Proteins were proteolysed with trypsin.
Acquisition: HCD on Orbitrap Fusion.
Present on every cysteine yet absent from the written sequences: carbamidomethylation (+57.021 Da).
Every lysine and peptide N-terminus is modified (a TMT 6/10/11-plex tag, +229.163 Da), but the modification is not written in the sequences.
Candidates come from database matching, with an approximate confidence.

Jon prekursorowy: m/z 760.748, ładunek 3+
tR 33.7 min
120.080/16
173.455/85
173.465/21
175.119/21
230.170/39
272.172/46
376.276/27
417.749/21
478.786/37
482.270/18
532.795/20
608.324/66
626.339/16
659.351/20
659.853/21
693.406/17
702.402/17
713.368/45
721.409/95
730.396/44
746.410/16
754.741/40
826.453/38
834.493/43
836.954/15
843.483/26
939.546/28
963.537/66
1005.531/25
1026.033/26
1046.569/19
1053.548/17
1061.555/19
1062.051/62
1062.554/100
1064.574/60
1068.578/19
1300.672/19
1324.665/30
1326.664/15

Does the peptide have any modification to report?
No reportable modification.

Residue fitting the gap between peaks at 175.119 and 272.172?
Measured gap 97.053 versus residue mass 97.053: a match to proline (P).

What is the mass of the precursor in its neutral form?
2279.222 Da. Working: subtract the proton mass 1.00728 from the m/z, then multiply by 3.

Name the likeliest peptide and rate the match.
{"SYQILETMELLSQSRPR": "99%"}

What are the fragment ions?
175.12 is y1, 230.17 is intact tag, 272.17 is y2, 478.79 is y8²⁺, 608.32 is b3, 626.34 is y5-NH3, 659.35 is y11²⁺, 659.85 is y11²⁺ iso1, 713.37 is y6-NH3, 721.41 is b4, 730.40 is y6, 754.74 is prec-H2O³⁺, 826.45 is y7-NH3, 834.49 is b5, 836.95 is y14²⁺, 843.48 is y7, 939.55 is y8-NH3, 963.54 is b6, 1046.57 is b7-H2O, 1064.57 is b7, 1068.58 is y9-NH3, 1300.67 is y11-NH3, 1324.67 is b9